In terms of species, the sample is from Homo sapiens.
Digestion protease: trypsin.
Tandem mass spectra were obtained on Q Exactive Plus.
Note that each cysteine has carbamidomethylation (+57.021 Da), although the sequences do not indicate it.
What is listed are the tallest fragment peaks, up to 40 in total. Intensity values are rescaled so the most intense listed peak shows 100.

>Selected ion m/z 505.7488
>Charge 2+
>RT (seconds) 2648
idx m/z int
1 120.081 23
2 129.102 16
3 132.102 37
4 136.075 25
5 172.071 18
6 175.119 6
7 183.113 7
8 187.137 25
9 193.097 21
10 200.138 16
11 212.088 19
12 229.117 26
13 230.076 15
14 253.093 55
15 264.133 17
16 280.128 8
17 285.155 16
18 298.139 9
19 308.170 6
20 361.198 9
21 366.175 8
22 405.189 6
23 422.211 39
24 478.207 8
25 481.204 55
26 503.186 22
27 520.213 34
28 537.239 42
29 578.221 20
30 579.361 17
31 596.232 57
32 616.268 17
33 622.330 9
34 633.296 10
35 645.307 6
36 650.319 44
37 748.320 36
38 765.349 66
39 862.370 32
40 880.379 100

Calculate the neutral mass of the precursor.
From (m/z − 1.00728) × 2 we get 1009.483 Da.

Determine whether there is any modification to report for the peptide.
No modification to report.

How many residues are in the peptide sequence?
Residue count: 9.

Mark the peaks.
mz,ion
132.10,y1
172.07,b2
229.12,y2-NH3
230.08,internal DN
253.09,internal HD
285.16,b3
308.17,internal GIH
366.18,internal IHD
405.19,b4-NH3
422.21,b4
481.20,internal HDLD
520.21,b5-NH3
537.24,b5
622.33,a6
633.30,b6-NH3
650.32,b6
748.32,b7-NH3
765.35,b7
862.37,b8-NH3

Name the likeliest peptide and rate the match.
1. NGIHDLDNI (prob. 99%)

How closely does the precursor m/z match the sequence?
With a calculated m/z of 505.7487, the error comes to +0.2 ppm.

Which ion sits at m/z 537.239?
The peak at m/z 537.239 is assigned to b5, which represents the first 5 residues (NGIHD), charge 1+.